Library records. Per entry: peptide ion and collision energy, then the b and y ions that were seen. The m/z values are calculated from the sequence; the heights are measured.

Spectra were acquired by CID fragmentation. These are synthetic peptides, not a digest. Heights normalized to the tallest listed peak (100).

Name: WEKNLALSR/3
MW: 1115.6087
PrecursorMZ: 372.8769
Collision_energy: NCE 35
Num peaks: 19
175.119 58 y1
188.121 32 y3²⁺
223.640 19 y4²⁺
262.151 100 y2
280.182 10 y5²⁺
316.129 16 b2
336.179 45 b5²⁺
337.203 10 y6²⁺
375.235 77 y3
401.251 42 y7²⁺
428.240 19 b7²⁺
446.272 97 y4
465.772 48 y8²⁺
471.756 6 b8²⁺
558.267 13 b4
559.356 6 y5
671.351 23 b5
673.399 10 y6
742.388 16 b6

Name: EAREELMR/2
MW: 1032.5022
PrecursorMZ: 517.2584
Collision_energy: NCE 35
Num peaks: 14
175.119 13 y1
306.159 5 y2
339.168 1 y5²⁺
357.188 4 b3
417.219 5 y6²⁺
419.243 16 y3
430.203 2 b7²⁺
452.737 100 y7²⁺
486.231 9 b4
548.286 10 y4
615.273 11 b5
677.329 12 y5
728.357 7 b6
859.398 17 b7

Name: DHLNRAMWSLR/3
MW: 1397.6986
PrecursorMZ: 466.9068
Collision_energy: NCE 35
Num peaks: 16
175.119 2 y1
253.093 34 b2
318.664 4 b5²⁺
354.183 6 b6²⁺
366.177 9 b3
375.235 6 y3
382.200 6 y6²⁺
419.703 13 b7²⁺
512.743 4 b8²⁺
517.272 32 y8²⁺
556.259 2 b9²⁺
561.314 17 y4
573.814 100 y9²⁺
692.355 4 y5
707.358 2 b6
763.392 2 y6

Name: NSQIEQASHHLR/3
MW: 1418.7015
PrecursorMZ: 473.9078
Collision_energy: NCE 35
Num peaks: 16
175.119 2 y1
202.082 8 b2
281.664 2 y4²⁺
325.180 2 y5²⁺
330.141 7 b3
360.699 4 y6²⁺
424.728 9 y7²⁺
425.262 9 y3
443.225 6 b4
489.249 43 y8²⁺
545.791 100 y9²⁺
562.321 2 y4
609.821 85 y10²⁺
649.353 11 y5
653.337 18 y11²⁺
720.390 2 y6

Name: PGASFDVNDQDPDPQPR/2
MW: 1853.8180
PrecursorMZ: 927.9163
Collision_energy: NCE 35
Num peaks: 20
272.172 1 y2
460.219 1 b5
497.283 100 y4
575.246 8 b6
674.314 3 b7
709.363 47 y6
771.845 1 y13²⁺
788.357 2 b8
824.390 5 y7
903.384 14 b9
952.448 10 y8
1031.443 2 b10
1067.475 5 y9
1146.470 61 b11
1181.518 14 y10
1280.587 11 y11
1358.550 53 b13
1395.614 5 y12
1542.682 2 y13
1583.661 3 b15

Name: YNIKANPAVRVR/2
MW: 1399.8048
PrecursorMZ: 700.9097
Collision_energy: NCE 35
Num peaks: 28
274.187 11 y2
278.114 100 b2
349.227 5 y6²⁺
352.690 2 b6²⁺
391.198 26 b3
406.248 2 y7²⁺
430.288 8 y3
436.735 11 b8²⁺
441.767 11 y8²⁺
486.269 3 b9²⁺
505.815 35 y9²⁺
519.293 11 b4
529.357 9 y4
562.357 65 y10²⁺
564.320 8 b10²⁺
590.330 36 b5
600.394 9 y5
613.854 11 b11²⁺
619.378 32 y11²⁺
704.373 6 b6
811.490 53 y7
872.462 2 b8
882.527 61 y8
971.531 11 b9
1010.622 20 y9
1123.706 3 y10
1127.632 23 b10
1226.700 44 b11

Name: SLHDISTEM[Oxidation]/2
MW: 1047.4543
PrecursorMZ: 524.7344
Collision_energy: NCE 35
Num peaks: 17
166.053 36 y1
201.123 10 b2
295.096 15 y2
338.182 5 b3
377.690 8 b7²⁺
396.144 21 y3
424.676 3 y7²⁺
442.211 5 b8²⁺
453.209 10 b4
483.176 44 y4
566.293 82 b5
596.260 3 y5
653.325 26 b6
711.287 3 y6
754.373 15 b7
848.345 5 y7
883.416 100 b8